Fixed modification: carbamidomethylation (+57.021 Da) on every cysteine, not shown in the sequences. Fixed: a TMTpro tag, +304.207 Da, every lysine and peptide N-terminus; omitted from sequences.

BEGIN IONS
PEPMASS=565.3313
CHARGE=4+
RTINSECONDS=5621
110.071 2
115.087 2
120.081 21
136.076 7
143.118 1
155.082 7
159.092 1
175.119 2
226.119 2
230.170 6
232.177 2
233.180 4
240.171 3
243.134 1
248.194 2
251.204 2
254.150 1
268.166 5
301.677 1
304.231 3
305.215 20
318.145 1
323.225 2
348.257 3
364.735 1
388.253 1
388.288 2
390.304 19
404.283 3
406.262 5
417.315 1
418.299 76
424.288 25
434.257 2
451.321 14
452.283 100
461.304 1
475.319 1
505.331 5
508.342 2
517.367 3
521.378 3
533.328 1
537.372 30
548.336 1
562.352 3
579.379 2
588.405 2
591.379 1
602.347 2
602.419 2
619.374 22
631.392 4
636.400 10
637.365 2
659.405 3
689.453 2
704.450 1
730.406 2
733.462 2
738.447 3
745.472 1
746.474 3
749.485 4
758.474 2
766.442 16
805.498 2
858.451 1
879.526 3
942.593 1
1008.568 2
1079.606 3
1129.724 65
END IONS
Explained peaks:
451.32: y1 +K
579.38: y2 +Q
636.40: y3 +G
749.49: y4 +L
406.26: b1 +T
505.33: b2 +V
619.37: b3 +N
766.44: b4 +F
879.53: b5 +L
1008.57: b6 +E
1079.61: b7 +A
562.35: y2-NH3
602.35: b3-NH3
591.38: a3
738.45: a4
268.17: int PGI
318.15: int YPG
120.08: Imm-F
136.08: Imm-Y
305.22: tag ion
Match: TVNFLEAYPGILGQK (prob. 99%)
Modified residues: only the fixed ones; Chemical formula: C93[13C]14H170N20[15N]4O28; Theoretical neutral mass: 2257.2967 Da; Species: Rattus norvegicus; Order not fixed by the main ion series: Y8-I11

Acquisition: This one is from Rattus norvegicus. Experimental condition: material: hippocampus; time: aged (70 weeks old at start); tmt mix: ethanol gavage and water gavage rats; fraction: 5. The digest was prepared with trypsin. Instrument: Q Exactive HF.